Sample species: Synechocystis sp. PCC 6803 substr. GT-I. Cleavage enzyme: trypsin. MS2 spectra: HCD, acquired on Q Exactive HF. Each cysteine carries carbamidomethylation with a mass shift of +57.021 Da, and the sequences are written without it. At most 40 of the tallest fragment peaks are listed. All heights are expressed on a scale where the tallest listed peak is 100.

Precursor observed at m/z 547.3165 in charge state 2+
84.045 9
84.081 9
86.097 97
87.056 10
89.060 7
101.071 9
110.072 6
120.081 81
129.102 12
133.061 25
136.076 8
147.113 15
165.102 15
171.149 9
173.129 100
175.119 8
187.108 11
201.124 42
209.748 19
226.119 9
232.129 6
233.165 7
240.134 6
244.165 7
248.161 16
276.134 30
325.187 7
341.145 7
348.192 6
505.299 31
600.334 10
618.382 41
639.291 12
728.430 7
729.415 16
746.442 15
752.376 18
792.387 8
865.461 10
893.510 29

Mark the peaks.
84.045 [imm Q-NH3]; 84.081 [imm K-NH3]; 86.097 [imm L/I]; 101.071 [imm Q]; 120.081 [imm F]; 129.102 [y1-H2O+]; 147.113 [y1+]; 173.129 [a2+]; 201.124 [b2+]; 248.161 [y2+]; 276.134 [int(FQ)]; 348.192 [b3+]; 505.299 [y5+]; 618.382 [y6+]; 728.430 [y7-H2O+]; 729.415 [y7-NH3+]; 746.442 [y7+]; 893.510 [y8+]

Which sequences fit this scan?
SLFQIGSITK [near certain]

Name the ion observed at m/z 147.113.
m/z 147.113 = y1+; the last residue (K), charge 1+.

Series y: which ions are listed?
y1, y2, y5, y6, y7 and y8.